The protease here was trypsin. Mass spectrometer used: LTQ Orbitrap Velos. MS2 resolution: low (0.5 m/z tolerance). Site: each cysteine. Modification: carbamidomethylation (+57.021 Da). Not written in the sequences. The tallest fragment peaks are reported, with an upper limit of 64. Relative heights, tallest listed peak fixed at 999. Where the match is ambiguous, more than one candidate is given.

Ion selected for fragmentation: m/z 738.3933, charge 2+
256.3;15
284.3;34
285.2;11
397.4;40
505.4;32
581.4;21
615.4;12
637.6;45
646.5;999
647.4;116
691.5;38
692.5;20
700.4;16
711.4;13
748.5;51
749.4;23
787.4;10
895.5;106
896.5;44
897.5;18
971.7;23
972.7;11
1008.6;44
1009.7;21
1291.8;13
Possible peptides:
1) AIPWIFGWTQTR [99%]
Modified residues: none; Elemental formula: C72H102N18O16; Error: -0.0 ppm; Observed mass: 1474.772 Da; Stretches of unproven order: A1-I2, P3-W4, T9-R12
Identified fragments:
- 505.4: y4
- 581.4: b5
- 637.6: y10-H2O++
- 646.5: y10++
- 691.5: y5
- 692.5: y5 M+1
- 748.5: y6
- 749.4: y6 M+1
- 895.5: y7
- 896.5: y7 M+1
- 971.7: b8
- 972.7: b8 M+1
- 1008.6: y8
- 1009.7: y8 M+1
- 1291.8: y10